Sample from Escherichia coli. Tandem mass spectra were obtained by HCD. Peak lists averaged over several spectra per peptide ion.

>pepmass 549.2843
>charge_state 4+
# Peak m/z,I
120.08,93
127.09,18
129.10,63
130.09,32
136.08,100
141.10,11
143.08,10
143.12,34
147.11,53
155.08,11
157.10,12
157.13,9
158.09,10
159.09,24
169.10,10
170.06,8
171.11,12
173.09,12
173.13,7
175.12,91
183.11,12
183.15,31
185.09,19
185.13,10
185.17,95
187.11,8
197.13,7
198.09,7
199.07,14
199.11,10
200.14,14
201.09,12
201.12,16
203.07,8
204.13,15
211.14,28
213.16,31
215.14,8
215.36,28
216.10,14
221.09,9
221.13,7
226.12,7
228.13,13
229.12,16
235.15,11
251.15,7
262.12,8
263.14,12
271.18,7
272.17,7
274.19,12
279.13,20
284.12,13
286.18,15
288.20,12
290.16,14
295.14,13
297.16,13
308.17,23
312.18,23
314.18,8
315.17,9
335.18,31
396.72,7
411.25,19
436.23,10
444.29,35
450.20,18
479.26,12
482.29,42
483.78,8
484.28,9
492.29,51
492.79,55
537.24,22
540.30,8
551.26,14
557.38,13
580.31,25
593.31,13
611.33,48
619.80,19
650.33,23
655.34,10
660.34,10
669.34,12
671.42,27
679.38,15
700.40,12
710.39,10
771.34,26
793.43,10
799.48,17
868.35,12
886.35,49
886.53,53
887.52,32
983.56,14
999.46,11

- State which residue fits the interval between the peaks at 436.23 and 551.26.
  The difference is 115.03, which corresponds to aspartate (D), residue mass 115.03.

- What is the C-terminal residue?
  The residue is arginine (R).

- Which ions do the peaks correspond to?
  175.12  y1 +R
312.18  y2 +H
411.25  y3 +V
482.29  y4 +A
611.33  y5 +E
710.39  y6 +V
171.11  b2 +GI
308.17  b3 +H
436.23  b4 +Q
551.26  b5 +D
650.33  b6 +V
619.80  b12++
669.34  b13++ +V
158.09  y1-NH3
593.31  y5-H2O
297.16  y5-H2O++
290.16  b3-H2O
143.12  a2
228.13  internal AGV
120.08  immonium F

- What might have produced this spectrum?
  GIHQDVPPEHAGVFVEAVHR [99%]

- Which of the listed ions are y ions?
  y1, y2, y3, y4, y5 and y6.

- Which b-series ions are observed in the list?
  b2, b3, b4, b5, b6, b12 and b13.

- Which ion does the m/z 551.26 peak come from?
  m/z 551.26 = b5; the first 5 residues (GIHQD), charge 1+.

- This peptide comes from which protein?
  Uroporphyrinogen decarboxylase (hemE, P29680), residues 328 to 347.